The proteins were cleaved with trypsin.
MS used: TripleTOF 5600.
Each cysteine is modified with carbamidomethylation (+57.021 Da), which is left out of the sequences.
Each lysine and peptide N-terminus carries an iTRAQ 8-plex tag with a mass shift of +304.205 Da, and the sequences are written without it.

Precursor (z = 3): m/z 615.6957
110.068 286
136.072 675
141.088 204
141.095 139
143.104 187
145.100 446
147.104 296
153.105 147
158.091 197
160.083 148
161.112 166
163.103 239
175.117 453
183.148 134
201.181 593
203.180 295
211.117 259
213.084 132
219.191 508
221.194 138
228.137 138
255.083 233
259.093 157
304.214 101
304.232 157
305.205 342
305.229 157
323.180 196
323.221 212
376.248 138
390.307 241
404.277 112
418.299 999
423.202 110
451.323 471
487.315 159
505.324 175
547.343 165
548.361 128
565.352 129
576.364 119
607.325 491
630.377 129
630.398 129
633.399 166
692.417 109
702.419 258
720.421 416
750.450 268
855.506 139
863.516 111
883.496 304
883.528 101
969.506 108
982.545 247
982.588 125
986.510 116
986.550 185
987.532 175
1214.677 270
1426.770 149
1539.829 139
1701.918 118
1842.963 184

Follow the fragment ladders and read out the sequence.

The precursor ion at m/z 615.6957 carries charge 3+, so its neutral mass is 1844.065 Da.

y ions read from the C-terminal end; the starting point is water plus a proton (19.018):
y1 451.323: +432.305 = K(+304.21)
y2 565.352: +114.029 = N
y4 750.450: +185.098 = a gap that may be A + N, or G + Q (this step gives no order)
y5 863.516: +113.066 = L/I
Whole peptide (MH+) minus the last y ion: 981.56 = a stretch of undetermined residues

Series: b; read from: N-terminus; start: a proton (1.007):
b1 418.299: +417.292 = L/I with the terminal +304.21
b2 505.324: +87.025 = S
b3 576.364: +71.040 = A
b4 633.399: +57.035 = G
b5 720.421: +87.022 = S
b6 883.496: +163.075 = Y
b7 982.545: +99.049 = V

Sequence with mass gaps: LSAGSYVL[185.098]NK. L stands for leucine or isoleucine, which have the same mass.

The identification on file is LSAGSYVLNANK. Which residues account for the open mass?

185.098 Da is NA, whose residues add up to 185.080.
Calculated mass 1844.062 Da; observed 1844.065 Da.

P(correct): 0.99
Peaks accounted for:
m/z 390.307: a1
m/z 418.299: b1
m/z 451.323: y1
m/z 487.315: b2-H2O
m/z 505.324: b2
m/z 548.361: a3
m/z 565.352: y2
m/z 576.364: b3
m/z 633.399: b4
m/z 702.419: b5-H2O
m/z 720.421: b5
m/z 750.450: y4
m/z 863.516: y5
m/z 883.496: b6
m/z 982.545: b7